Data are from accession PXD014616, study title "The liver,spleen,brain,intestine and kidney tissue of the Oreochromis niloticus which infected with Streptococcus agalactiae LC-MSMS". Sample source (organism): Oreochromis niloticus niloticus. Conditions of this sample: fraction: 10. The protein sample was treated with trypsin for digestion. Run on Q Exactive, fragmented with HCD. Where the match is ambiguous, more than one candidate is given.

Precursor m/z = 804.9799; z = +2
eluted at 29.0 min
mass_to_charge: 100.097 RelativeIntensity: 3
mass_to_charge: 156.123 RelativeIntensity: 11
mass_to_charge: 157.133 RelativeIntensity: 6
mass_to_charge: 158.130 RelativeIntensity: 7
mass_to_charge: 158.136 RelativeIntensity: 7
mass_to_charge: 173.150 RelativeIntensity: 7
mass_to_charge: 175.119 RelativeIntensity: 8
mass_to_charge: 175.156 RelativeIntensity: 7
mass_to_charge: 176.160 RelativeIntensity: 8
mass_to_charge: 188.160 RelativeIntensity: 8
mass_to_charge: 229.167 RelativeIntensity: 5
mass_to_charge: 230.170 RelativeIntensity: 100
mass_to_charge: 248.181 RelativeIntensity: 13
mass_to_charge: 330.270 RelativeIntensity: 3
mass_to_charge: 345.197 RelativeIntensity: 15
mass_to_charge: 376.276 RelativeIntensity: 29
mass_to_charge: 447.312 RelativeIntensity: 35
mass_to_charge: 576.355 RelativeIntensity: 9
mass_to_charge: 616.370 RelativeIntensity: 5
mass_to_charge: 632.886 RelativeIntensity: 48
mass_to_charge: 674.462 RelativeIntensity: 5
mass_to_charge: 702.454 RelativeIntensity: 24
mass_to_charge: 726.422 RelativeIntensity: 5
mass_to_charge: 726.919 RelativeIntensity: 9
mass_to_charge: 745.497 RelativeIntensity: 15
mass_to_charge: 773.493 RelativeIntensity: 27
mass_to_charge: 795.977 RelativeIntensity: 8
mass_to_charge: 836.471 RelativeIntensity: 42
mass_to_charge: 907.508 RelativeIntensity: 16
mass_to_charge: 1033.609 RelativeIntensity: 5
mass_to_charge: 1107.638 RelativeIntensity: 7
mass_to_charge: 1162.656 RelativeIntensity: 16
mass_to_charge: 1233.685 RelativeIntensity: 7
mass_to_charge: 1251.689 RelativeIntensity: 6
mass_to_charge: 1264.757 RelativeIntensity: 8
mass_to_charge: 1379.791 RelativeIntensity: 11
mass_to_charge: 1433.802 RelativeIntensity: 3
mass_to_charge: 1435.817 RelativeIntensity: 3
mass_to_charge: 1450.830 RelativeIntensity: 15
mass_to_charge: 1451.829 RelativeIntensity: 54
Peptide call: [TMT6plex]-DK[TMT6plex]APYEAK[TMT6plex], probability 99%
Modifications: a TMT 6/10/11-plex tag on the N-terminus, a TMT 6/10/11-plex tag on K2 and a TMT 6/10/11-plex tag on K8
Calculated mass: 1607.9491 Da
Error: -2.4 ppm
Bonds covered: 6 of 7
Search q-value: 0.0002
Stretches of unproven order: P4-Y5
Marked peaks:
230.17: cleaved tag
632.89: y_7++
836.47: y_5
447.31: y_2
376.28: y_1
773.49: b_3
702.45: b_2
1162.66: b_6
907.51: y_6
345.20: b_1
745.50: a_3
576.36: y_3
795.98: precursor-H2O++
1264.76: y_7
1233.69: b_7
674.46: a_2
1033.61: b_5